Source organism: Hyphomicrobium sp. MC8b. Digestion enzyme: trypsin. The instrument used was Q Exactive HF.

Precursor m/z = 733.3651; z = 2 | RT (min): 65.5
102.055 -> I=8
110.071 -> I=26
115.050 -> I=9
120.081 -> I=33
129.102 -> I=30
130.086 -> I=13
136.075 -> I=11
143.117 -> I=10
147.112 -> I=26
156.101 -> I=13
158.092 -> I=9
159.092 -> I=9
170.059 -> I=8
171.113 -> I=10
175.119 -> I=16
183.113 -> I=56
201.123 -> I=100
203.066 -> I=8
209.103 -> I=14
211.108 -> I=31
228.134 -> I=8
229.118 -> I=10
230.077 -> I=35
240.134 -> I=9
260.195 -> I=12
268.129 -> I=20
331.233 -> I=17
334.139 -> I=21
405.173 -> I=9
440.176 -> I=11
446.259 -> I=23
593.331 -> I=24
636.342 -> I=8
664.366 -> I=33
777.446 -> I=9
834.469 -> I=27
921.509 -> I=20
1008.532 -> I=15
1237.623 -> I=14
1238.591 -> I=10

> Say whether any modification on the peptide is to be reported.
Nope.

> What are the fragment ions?
147.112 -> y1, 260.195 -> y2, 331.233 -> y3, 446.259 -> y4, 593.331 -> y5, 664.366 -> y6, 777.446 -> y7, 834.469 -> y8, 921.509 -> y9, 1008.532 -> y10, 229.118 -> b2, 129.102 -> y1-H2O, 130.086 -> y1-NH3, 211.108 -> b2-H2O, 268.129 -> b3-H2O, 440.176 -> b5-H2O, 102.055 -> a1, 201.123 -> a2, 115.050 -> int GG, 143.117 -> int GL-CO, 171.113 -> int GL, 203.066 -> int DS, 230.077 -> int GGD, 334.139 -> int AFD, 405.173 -> int AFDA, 120.081 -> imm. F

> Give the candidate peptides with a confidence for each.
  EVGGDSSGLAFDALK (secure)